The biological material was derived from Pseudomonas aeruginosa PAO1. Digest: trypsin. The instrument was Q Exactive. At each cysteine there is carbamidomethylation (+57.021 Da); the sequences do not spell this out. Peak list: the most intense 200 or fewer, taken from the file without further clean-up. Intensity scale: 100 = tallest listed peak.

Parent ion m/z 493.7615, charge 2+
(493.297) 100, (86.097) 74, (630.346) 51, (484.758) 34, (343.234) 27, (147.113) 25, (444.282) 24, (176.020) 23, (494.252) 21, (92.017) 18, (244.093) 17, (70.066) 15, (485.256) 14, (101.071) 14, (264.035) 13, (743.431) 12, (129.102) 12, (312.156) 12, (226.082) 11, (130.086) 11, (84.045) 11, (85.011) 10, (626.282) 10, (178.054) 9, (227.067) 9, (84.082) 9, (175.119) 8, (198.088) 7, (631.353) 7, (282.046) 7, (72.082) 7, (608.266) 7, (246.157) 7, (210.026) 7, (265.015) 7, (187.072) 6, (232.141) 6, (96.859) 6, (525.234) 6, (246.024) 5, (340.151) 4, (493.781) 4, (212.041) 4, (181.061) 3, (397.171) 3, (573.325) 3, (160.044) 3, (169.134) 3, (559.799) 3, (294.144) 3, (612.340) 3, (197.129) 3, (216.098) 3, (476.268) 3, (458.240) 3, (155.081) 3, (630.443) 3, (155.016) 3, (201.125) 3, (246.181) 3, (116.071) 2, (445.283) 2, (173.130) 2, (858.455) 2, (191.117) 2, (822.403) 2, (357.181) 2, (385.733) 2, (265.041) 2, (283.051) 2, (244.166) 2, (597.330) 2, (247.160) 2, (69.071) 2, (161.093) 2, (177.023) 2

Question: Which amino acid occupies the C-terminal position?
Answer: K, lysine.

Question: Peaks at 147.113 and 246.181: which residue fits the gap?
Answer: Between the peaks lies a gap of 99.068, matching valine (V), for which the residue mass is 99.068.

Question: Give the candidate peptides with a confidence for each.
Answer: {"QDIGETPVK": "very strong, 99%"}

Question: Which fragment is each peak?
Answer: 70.07 immonium P, 72.08 immonium V, 84.05 immonium E-H2O, 84.08 immonium K-NH3, 86.10 immonium L/I, 101.07 a1, 129.10 y1-H2O, 130.09 y1-NH3, 147.11 y1, 169.13 int PV-CO, 187.07 int GE, 197.13 int PV, 216.10 a2, 226.08 b2-H2O, 227.07 b2-NH3, 244.09 b2, 246.18 y2, 340.15 b3-NH3, 343.23 y3, 357.18 b3, 397.17 b4-NH3, 444.28 y4, 445.28 y4 13C, 484.76 p-H2O++, 485.26 p-H2O++ 13C, 525.23 b5-H2O, 573.33 y5, 612.34 y6-H2O, 626.28 b6-H2O, 630.35 y6, 631.35 y6 13C, 743.43 y7, 822.40 b8-H2O, 858.46 y8

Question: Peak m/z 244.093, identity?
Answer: Ion: b2. m/z: 244.093. Corresponds to the first 2 residues (QD), charge 1+.

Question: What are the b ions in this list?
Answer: b2 and b3.

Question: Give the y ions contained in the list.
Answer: y1, y2, y3, y4, y5, y6, y7 and y8.